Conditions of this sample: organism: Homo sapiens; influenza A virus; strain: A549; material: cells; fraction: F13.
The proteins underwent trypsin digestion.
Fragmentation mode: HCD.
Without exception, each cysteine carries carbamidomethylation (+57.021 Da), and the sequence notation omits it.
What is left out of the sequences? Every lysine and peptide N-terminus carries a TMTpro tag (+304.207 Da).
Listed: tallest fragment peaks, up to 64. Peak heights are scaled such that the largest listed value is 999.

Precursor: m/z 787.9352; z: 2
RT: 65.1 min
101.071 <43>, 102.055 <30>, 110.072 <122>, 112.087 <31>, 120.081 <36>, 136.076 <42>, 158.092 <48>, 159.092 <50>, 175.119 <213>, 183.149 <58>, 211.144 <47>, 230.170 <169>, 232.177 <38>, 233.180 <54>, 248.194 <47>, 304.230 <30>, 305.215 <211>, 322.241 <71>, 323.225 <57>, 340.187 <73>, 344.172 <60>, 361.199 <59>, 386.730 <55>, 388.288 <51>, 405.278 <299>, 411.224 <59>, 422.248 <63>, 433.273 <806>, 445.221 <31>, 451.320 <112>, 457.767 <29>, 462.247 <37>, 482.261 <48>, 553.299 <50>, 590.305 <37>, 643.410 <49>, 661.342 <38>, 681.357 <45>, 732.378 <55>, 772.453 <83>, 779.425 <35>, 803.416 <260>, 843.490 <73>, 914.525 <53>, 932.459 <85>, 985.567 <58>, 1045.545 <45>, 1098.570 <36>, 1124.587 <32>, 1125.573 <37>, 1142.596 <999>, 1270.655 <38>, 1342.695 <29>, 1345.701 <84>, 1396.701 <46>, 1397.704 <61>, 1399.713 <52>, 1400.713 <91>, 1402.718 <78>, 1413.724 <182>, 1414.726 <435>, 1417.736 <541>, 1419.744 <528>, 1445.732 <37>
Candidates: {"QPLEAAAQTWR": "very strong"}
Theoretical neutral mass: 1573.8537 Da | Bonds covered: 10 of 10 | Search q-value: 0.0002 | Protein match: General transcription factor 3C polypeptide 5 (GTF3C5, Q9Y5Q8) | Location: 229-239
Peak identities: 1142.60 is y10, 433.27 is b1, 405.28 is a1, 803.42 is y7, 175.12 is y1, 305.22 is intact tag, 932.46 is y8, 772.45 is b4, 843.49 is b5, 340.19 is internal PLE, 344.17 is y2-17, 411.22 is internal PLEA, 361.20 is y2, 183.15 is internal PL-28, 985.57 is b7, 732.38 is y6, 914.53 is b6, 159.09 is immonium W, 553.30 is internal PLEAAA, 643.41 is b3, 482.26 is internal PLEAA, 158.09 is y1-17, 211.14 is internal PL, 1045.55 is y9, 101.07 is immonium Q, 661.34 is y5, 590.31 is y4, 1125.57 is y10-17, 462.25 is y3, 779.43 is parent-17^2, 1124.59 is y10-18, 112.09 is immonium R-17, 445.22 is y3-17, 102.06 is immonium E